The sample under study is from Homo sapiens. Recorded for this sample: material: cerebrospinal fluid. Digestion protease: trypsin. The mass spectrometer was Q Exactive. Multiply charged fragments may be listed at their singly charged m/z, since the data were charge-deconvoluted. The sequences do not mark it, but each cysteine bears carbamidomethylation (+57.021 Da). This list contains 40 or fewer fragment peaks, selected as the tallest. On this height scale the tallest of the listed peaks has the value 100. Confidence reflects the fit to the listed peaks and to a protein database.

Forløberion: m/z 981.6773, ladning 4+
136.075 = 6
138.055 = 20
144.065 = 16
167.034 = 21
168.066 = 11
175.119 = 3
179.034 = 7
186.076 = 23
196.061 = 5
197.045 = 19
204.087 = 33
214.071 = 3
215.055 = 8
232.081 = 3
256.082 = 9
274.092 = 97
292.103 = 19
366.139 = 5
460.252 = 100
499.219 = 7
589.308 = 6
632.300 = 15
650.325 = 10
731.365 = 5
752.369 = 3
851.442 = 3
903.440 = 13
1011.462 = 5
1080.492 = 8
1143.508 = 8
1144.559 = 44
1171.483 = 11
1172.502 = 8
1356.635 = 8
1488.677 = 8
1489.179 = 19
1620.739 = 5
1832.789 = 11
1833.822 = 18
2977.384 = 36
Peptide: FRGVEYVCCPPPGTPDPSGTAVGDPSTR with O-linked sugar of composition HexNAc1Hex1NeuAc2 (+947.323 Da) (unlocalised) (0.90)
Observed mass: 3922.680 Da
What each peak is: imm Y (136.075); HexNAc fragment (138.055); HexNAc fragment (144.065); HexNAc-2H2O (168.066); y1 (175.119); HexNAc-H2O (186.076); HexNAc (204.087); NeuAc-H2O (274.092); NeuAc (292.103); HexHexNAc (366.139); y4 (460.252); b5 (589.308); y6 (632.300); y7 (731.365); b6 (752.369); b7 (851.442); y9 (903.440); b8 (1011.462); a9 (1143.508); y12 (1144.559); b9 (1171.483); y14 (1356.635); Y0^2+ (1488.677); Y0^2+ isotope (1489.179); b14 (1620.739); b16 (1832.789)